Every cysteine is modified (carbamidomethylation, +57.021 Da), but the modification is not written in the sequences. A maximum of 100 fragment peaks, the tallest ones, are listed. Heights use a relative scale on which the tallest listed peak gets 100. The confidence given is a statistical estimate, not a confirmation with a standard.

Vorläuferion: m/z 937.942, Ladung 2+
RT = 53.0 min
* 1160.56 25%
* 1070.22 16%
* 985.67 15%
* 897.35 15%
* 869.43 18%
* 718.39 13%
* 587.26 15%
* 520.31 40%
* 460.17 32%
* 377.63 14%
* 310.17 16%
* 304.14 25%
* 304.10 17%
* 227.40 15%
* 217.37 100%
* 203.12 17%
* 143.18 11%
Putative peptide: MVQNNQGAYFSDPIYK, 90%
Mods: none
Share of listed intensity explained: 32%
Residues the ladder does not order: M1-N5, G7-Y9, F10-D12, P13-I14, Y15-K16
Labelled peaks: 203.12 = a2 | 310.17 = y2 | 520.31 = y4 | 587.26 = b5 | 869.43 = y7 | 1160.56 = y10

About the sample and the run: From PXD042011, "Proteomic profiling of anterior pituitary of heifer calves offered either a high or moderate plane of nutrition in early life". Sample organism: Bos taurus. Sample details: material: anterior pituitary; time: 21 weeks of age. The protease used was trypsin. The spectra come from Q Exactive HF, and fragmentation was by HCD.